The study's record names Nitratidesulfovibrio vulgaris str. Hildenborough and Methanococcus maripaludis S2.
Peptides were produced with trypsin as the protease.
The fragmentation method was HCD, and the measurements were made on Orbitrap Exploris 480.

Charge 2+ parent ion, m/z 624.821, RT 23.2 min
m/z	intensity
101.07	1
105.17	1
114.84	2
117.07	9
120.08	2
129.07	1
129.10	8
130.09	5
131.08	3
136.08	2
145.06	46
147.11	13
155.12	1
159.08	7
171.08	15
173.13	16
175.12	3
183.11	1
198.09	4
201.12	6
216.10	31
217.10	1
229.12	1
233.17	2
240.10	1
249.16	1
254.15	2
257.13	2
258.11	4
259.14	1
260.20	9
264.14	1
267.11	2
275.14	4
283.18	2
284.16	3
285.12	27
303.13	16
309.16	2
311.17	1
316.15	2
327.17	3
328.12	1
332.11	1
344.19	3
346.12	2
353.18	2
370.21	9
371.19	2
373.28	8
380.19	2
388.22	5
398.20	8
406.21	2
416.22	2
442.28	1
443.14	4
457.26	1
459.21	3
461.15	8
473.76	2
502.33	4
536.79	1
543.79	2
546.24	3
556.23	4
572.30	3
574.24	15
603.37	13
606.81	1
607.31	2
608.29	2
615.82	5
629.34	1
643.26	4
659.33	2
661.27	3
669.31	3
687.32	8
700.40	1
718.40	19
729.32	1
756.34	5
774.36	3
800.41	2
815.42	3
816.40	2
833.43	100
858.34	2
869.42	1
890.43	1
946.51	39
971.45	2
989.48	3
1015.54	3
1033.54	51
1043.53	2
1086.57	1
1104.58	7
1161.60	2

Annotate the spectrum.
[(147.11, "y1+ +K"), (260.20, "y2+ +I"), (373.28, "y3+ +L"), (502.33, "y4+ +E"), (603.37, "y5+ +T"), (718.40, "y6+ +D"), (833.43, "y7+ +D"), (946.51, "y8+ +I"), (473.76, "y8++"), (1033.54, "y9+ +S"), (1104.58, "y10+ +A"), (1161.60, "y11+ +G"), (145.06, "b2+ +SG"), (216.10, "b3+ +A"), (303.13, "b4+ +S"), (416.22, "b5+ +I"), (129.10, "y1-H2O+"), (130.09, "y1-NH3+"), (700.40, "y6-H2O+"), (815.42, "y7-H2O+"), (816.40, "y7-NH3+"), (1015.54, "y9-H2O+"), (1086.57, "y10-H2O+"), (543.79, "y10-H2O++"), (572.30, "y11-H2O++"), (198.09, "b3-H2O+"), (285.12, "b4-H2O+"), (398.20, "b5-H2O+"), (858.34, "b9-H2O+"), (117.07, "a2+"), (275.14, "a4+"), (388.22, "a5+"), (615.82, "precursor-H2O++"), (101.07, "internal-GA-CO"), (129.07, "internal-GA"), (131.08, "internal-AS-CO"), (159.08, "internal-AS"), (173.13, "internal-SI-CO"), (183.11, "internal-SI-H2O"), (201.12, "internal-SI"), (229.12, "internal-ID"), (316.15, "internal-SID"), (328.12, "internal-DTE-H2O"), (332.11, "internal-DDT"), (346.12, "internal-DTE"), (457.26, "internal-TELI"), (459.21, "internal-DTEL"), (461.15, "internal-DDTE")]

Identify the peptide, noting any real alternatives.
1. SGASIDDTELIK | 99%

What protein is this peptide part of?
Thermosome subunit (H0S71_04300, A0A7J9S155, Methanococcus maripaludis), residues 199 to 210; it is shared, with other genes numbering 3.

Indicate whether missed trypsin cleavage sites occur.
Missed cleavages: none.